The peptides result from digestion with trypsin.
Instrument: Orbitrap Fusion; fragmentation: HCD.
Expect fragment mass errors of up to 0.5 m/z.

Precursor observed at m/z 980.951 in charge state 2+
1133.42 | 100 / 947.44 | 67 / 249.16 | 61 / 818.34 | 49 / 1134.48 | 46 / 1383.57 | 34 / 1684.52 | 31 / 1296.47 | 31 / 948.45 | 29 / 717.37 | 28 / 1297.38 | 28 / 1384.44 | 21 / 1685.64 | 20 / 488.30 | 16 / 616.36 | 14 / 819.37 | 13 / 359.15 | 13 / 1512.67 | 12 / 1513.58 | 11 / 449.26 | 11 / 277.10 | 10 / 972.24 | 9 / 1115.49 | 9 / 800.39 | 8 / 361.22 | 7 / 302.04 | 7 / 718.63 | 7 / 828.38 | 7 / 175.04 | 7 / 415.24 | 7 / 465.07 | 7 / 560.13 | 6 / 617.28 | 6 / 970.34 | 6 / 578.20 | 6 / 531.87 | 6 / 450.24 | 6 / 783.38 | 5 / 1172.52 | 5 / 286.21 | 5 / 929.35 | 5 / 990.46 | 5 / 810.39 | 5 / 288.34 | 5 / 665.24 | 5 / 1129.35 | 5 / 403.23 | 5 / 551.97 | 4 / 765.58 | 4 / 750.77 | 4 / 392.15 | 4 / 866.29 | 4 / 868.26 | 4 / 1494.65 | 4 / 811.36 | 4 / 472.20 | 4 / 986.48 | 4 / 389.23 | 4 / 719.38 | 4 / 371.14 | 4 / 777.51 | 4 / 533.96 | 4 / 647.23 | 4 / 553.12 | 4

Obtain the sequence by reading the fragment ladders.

The precursor at m/z 980.951, charge 2+, has a neutral mass of 1959.887 Da.

Start at 19.018 (water plus a proton) and follow the y series from the C-terminus:
y1 175.04: +156.02 = R
y2 288.34: +113.30 = L/I
y3 359.15: +70.81 = A
y4 488.30: +129.15 = E
y5 616.36: +128.06 = K/Q
y6 717.37: +101.01 = T
y7 818.34: +100.97 = T
y8 947.44: +129.10 = E
y9 1133.42: +185.98 = W
y10 1296.47: +163.05 = Y
y11 1383.57: +87.10 = S
y12 1512.67: +129.10 = E
y14 1684.52: +171.85 = possibly A + T, or D + G (order not shown)
Going from the last y ion to the whole peptide (MH+): 276.37 = possibly E + F, or E + M(+15.99), or L/I + Y (order not shown)

Reading from the N-terminal end, the b series starts at a proton (1.007):
b2 277.10: +276.09 = possibly E + F, or E + M(+15.99), or L/I + Y (order not shown)
b4 449.26: +172.16 = possibly A + T, or D + G (order not shown)
b5 578.20: +128.94 = E
b6 665.24: +87.04 = S
b7 828.38: +163.14 = Y

The steps fix {276.09}{172.16}ESYWETT(K/Q)EALR, where a mass stands for residues that they leave open. Read L as L or I.

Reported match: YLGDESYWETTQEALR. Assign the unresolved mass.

The gap of 276.09 is YL, calculated 276.147.
The gap of 172.16 is GD, calculated 172.048.
Total: 1959.885 Da calculated, 1959.887 Da from the precursor.

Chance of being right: 99%
Fragment assignments: 175.04 is y1 | 288.34 is y2 | 359.15 is y3 | 488.30 is y4 | 616.36 is y5 | 717.37 is y6 | 818.34 is y7 | 947.44 is y8 | 1133.42 is y9 | 1296.47 is y10 | 1383.57 is y11 | 1512.67 is y12 | 1684.52 is y14 | 277.10 is b2 | 449.26 is b4 | 578.20 is b5 | 665.24 is b6 | 828.38 is b7 | 929.35 is y8-18 | 1115.49 is y9-18 | 1494.65 is y12-18 | 560.13 is b5-18 | 647.23 is b6-18 | 810.39 is b7-18 | 249.16 is a2 | 986.48 is a8 | 800.39 is y7-18 or a7 | 617.28 is y5 isotope | 819.37 is y7 isotope | 948.45 is y8 isotope | 1134.48 is y9 isotope | 1297.38 is y10 isotope | 1384.44 is y11 isotope | 1513.58 is y12 isotope | 1685.64 is y14 isotope